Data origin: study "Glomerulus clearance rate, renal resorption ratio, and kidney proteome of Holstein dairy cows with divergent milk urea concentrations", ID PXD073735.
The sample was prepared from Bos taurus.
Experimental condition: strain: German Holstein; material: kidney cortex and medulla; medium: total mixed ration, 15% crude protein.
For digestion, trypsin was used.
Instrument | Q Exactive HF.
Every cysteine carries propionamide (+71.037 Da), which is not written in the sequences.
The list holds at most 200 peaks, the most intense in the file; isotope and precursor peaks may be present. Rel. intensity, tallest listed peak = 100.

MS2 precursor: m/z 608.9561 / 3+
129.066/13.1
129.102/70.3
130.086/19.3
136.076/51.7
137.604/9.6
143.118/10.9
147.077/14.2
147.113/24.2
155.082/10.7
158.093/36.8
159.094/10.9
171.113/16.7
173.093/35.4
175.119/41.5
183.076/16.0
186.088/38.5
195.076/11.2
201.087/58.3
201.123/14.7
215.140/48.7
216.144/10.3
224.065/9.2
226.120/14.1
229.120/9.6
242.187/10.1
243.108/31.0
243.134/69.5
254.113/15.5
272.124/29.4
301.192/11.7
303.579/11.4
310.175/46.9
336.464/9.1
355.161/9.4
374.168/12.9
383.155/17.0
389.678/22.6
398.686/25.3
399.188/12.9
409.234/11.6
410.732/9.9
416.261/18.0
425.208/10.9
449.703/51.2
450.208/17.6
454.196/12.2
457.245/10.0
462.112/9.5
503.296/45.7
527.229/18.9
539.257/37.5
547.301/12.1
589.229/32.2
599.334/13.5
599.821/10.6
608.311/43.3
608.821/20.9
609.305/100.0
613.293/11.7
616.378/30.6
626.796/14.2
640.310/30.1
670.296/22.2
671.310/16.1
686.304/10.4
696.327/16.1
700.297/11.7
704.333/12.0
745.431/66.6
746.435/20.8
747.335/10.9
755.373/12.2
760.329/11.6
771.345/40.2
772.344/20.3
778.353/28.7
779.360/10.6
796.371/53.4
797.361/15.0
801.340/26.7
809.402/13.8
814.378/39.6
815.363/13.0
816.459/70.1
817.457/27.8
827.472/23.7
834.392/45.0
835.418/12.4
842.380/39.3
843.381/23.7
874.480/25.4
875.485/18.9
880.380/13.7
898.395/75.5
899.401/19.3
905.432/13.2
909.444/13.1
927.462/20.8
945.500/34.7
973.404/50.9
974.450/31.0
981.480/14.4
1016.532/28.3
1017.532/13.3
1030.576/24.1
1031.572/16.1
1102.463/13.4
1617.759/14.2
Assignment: M(+15.99)LEHLSSLPTQM(+15.99)DYK (0.99)
Molecular formula: C78H125N19O27S2
Precursor error: +1.7 ppm
Matched intensity: 26%
Stretches of unproven order: M1-H4, Q11-M12
Assignments: 129.102 y1-H2O, 130.086 y1-NH3, 136.076 Imm-Y, 147.077 y2-NH3^2+, 147.113 y1, 310.175 y2, 398.686 b7-H2O^2+, 399.188 b7-H2O^2+ M+1, 425.208 y3, 449.703 y7^2+, 450.208 y7^2+ M+1, 527.229 b4, 589.229 int. PTQM(+15.99)D, 640.310 b5, 700.297 y5, 796.371 b7-H2O, 801.340 y6, 814.378 b7, 880.380 y7-H2O, 898.395 y7, 899.401 y7 M+1, 909.444 b8-H2O, 927.462 b8
Apparently also in the isolation window: IEMATMGGYSR (2+), giving 175.119 y1, 243.134 b2, 539.257 y5, 670.296 y6, 771.345 y7, 842.380 y8, 1102.463 y10